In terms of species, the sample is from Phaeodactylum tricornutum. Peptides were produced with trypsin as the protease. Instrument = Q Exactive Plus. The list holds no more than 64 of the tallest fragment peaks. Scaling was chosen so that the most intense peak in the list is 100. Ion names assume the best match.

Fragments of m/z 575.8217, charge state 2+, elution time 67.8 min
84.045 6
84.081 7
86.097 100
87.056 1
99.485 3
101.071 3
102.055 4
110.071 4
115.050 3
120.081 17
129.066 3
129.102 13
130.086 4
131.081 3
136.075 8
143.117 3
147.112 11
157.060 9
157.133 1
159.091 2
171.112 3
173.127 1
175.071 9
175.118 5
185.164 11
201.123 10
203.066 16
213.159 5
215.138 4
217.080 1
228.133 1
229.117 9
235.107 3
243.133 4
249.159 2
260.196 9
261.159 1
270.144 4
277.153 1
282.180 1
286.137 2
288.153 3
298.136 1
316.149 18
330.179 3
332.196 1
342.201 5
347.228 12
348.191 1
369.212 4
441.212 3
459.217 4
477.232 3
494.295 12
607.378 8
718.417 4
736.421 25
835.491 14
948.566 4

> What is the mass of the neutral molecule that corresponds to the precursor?
(m/z − 1.00728) × 2 = 1149.629 Da.

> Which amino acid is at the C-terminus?
Lysine, symbol K.

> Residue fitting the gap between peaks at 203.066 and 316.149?
The gap amounts to 113.083; the matching residue is leucine or isoleucine (L/I) at residue mass 113.084.

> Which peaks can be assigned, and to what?
84.045 (Imm-E-H2O), 84.081 (Imm-K-NH3), 86.097 (Imm-L/I), 102.055 (Imm-E), 120.081 (Imm-F), 129.102 (y1-H2O), 130.086 (y1-NH3), 147.112 (y1), 173.127 (internal SL-CO), 175.071 (a2), 185.164 (internal LV-CO), 201.123 (internal SL), 203.066 (b2), 213.159 (internal LV), 215.138 (internal EI-CO), 229.117 (internal DL), 235.107 (internal FS), 243.133 (internal EI), 260.196 (y2), 261.159 (internal IF), 288.153 (a3), 298.136 (b3-H2O), 316.149 (b3), 330.179 (internal IFS-H2O), 342.201 (internal LVE), 347.228 (y3), 348.191 (internal IFS), 477.232 (internal EIFS), 494.295 (y4), 607.378 (y5), 718.417 (y6-H2O), 736.421 (y6), 835.491 (y7), 948.566 (y8)

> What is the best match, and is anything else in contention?
SDLVEIFSLK - 0.99

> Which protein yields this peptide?
Uncharacterized protein (PHATR_43957, B5Y4W5), residues 713 to 722.

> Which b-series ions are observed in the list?
b2 and b3.